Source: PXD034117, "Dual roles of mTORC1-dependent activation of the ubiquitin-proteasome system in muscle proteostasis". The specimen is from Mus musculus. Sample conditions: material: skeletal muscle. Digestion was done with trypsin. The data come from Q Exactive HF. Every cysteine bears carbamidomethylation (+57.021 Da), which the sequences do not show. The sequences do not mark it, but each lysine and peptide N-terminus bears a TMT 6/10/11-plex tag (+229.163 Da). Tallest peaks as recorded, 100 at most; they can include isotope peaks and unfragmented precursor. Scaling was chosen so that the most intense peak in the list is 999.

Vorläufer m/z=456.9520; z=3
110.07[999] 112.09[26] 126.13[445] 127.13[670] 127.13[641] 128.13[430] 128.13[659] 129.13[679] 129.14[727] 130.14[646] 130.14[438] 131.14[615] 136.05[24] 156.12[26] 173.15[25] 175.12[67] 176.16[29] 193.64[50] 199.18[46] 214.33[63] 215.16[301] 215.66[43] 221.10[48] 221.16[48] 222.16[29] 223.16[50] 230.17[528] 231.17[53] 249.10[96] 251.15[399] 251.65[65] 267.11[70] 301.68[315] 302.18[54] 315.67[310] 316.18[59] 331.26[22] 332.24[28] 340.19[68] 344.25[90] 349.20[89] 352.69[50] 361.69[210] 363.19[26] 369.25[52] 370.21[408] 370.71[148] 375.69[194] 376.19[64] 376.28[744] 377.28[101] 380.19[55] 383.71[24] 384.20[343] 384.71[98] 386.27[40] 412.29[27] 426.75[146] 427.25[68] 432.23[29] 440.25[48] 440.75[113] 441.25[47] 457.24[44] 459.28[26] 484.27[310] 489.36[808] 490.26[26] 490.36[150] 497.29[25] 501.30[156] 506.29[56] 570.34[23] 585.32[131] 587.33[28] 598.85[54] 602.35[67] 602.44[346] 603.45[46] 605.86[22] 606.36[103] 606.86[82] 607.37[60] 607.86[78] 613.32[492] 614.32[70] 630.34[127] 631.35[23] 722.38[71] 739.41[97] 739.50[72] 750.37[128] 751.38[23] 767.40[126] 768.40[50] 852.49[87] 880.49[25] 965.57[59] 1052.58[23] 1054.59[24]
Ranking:
1) RDEHLLK (confident)
Modified residues: only the fixed ones | Elemental formula: C55[13C]8H107N15[15N]2O16 | Calculated monoisotopic mass: 1367.8291 Da | Intensity explained: 80% | Bond coverage: 6 of 6 | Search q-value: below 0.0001 | Measured neutral mass: 1367.834 Da | Stretches of unproven order: none
Assigned peaks: y(1) 376.28, y(2) 489.36, y(3) 602.44, y(4) 739.50, b(1) 386.27, b(1)^2 193.64, b(2) 501.30, b(2)^2 251.15, b(3) 630.34, b(3)^2 315.67, b(4) 767.40, b(4)^2 384.20, b(5) 880.49, b(5)^2 440.75, b(6)^2 497.29, y(6)-H2O 965.57, b(2)-NH3 484.27, b(3)-NH3 613.32, b(4)-NH3 750.37, b(4)-NH3^2 375.69, b(5)-NH3^2 432.23, a(3) 602.35, a(4) 739.41, a(5) 852.49, internal EH-H2O 249.10, internal EH 267.11, internal EHL 380.19, imm H 110.07, imm R-NH3 112.09, cleaved tag 230.17, reporter 126.13, reporter 127.13, reporter 127.13, reporter 128.13, reporter 128.13, reporter 129.13, reporter 129.14, reporter 130.14, reporter 130.14, reporter 131.14, cleaved tag M+1 231.17, b(2)^2 M+1 251.65, b(3)^2 M+1 316.18, b(4)-NH3^2 M+1 376.19, y(1) M+1 377.28, b(4)^2 M+1 384.71, b(5)^2 M+1 441.25, y(2) M+1 490.36, y(3) M+1 603.45, b(3)-NH3 M+1 614.32, b(3) M+1 631.35, b(4)-NH3 M+1 751.38, b(4) M+1 768.40